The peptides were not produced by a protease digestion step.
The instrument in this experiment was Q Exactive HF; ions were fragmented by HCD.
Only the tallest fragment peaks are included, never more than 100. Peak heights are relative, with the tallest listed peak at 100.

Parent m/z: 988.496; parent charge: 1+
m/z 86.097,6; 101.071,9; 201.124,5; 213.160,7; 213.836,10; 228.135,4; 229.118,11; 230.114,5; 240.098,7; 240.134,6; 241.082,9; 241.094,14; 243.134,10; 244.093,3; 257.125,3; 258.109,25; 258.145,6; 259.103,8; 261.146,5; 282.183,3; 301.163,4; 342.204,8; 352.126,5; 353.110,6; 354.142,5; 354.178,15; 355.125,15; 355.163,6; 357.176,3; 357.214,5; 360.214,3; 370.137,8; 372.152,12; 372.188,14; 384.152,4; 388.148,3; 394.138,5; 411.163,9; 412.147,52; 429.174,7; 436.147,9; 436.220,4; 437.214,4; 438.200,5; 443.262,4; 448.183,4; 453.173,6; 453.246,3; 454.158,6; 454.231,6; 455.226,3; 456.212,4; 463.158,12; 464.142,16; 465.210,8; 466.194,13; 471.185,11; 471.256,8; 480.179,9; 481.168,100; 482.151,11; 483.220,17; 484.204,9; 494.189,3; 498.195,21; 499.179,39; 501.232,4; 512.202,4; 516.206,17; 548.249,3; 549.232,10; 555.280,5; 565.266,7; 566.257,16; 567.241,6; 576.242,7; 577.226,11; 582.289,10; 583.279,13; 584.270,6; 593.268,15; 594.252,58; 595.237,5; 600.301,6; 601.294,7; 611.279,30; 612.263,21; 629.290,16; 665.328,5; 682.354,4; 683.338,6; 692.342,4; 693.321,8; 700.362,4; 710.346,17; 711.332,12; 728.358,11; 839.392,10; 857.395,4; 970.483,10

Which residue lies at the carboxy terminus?
Leucine or isoleucine (L/I)

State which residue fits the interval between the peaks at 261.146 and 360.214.
Delta = 99.068; match: valine (V) (residue mass 99.068).

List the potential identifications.
QENGSLVEI
Chance of being right: 99%
Next best: none in contention

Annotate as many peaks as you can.
imm L/I (86.097); a1 (101.071); a2 (230.114); internal GSL-H2O (240.134); internal NGS-H2O (241.094); y2-H2O (243.134); b2 (258.109); internal GSL (258.145); internal NGS (259.103); y2 (261.146); y3-H2O (342.204); internal GSLV (357.214); y3 (360.214); b3 (372.152); internal NGSL (372.188); internal ENGS (388.148); b4-H2O (411.163); b4-NH3 (412.147); b4 (429.174); b5-H2O (498.195); b5-NH3 (499.179); b5 (516.206); a6 (601.294); b6-H2O (611.279); b6-NH3 (612.263); b6 (629.290); a7 (700.362); b7-H2O (710.346); b7-NH3 (711.332); b7 (728.358); b8-H2O (839.392); b8 (857.395); precursor-H2O (970.483)

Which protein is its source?
Large ribosomal subunit protein uL6 (RPL9, P32969), residues 106 to 114.

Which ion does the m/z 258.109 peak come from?
It is b2 at m/z 258.109: the first 2 residues (QE), charge 1+.

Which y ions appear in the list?
y2 and y3.

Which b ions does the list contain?
b2, b3, b4, b5, b6, b7 and b8.